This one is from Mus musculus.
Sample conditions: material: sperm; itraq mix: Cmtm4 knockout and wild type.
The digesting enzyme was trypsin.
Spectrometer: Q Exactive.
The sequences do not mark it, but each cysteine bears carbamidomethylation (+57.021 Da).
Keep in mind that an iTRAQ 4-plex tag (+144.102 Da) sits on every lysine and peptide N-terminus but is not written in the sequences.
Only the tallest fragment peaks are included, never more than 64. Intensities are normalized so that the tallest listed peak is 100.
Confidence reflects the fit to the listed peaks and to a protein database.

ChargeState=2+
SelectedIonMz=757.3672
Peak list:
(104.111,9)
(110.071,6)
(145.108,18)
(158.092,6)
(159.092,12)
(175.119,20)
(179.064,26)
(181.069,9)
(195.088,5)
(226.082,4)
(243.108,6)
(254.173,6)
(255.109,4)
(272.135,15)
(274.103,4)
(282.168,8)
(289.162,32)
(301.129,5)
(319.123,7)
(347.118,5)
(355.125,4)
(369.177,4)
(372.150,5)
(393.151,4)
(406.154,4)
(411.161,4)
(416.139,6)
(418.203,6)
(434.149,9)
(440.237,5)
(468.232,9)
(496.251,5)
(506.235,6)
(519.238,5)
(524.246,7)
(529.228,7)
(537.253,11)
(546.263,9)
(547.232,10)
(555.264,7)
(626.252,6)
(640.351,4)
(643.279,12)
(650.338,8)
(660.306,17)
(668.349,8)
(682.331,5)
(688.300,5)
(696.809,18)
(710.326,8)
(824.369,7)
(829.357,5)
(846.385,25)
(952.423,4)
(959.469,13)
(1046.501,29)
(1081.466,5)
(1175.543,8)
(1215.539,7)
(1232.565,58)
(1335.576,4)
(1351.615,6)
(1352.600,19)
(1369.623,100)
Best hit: HGESLWNQENR, probability 99%
Modifications: only the fixed ones | Chemical formula: C61[13C]3H96N21[15N]O21 | Share of listed intensity explained: 54% | Bond coverage: 10 of 10 | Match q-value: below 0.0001 | Protein match: Phosphoglycerate mutase 2 (Pgam2, O70250) | Observed mass: 1512.720 Da | Stretches of unproven order: none
What each peak is: 1232.565: y10, 289.162: y2, 1046.501: y8, 846.385: y6, 175.119: y1, 145.108: cleaved tag, 660.306: y5, 272.135: y2-NH3, 959.469: y7, 159.092: imm(W), 643.279: y5-NH3, 537.253: b4-H2O, 468.232: b3, 546.263: y4, 650.338: b5-H2O, 282.168: b1, 1175.543: y9, 668.349: b5, 1215.539: y10-NH3, 555.264: b4, 110.071: imm(H), 243.108: internal-NQ, 254.173: a1, 158.092: y1-NH3, 418.203: y3, 829.357: y6-NH3, 372.150: internal-NQE, 301.129: internal-WN, 440.237: a3, 274.103: internal-GES, 640.351: a5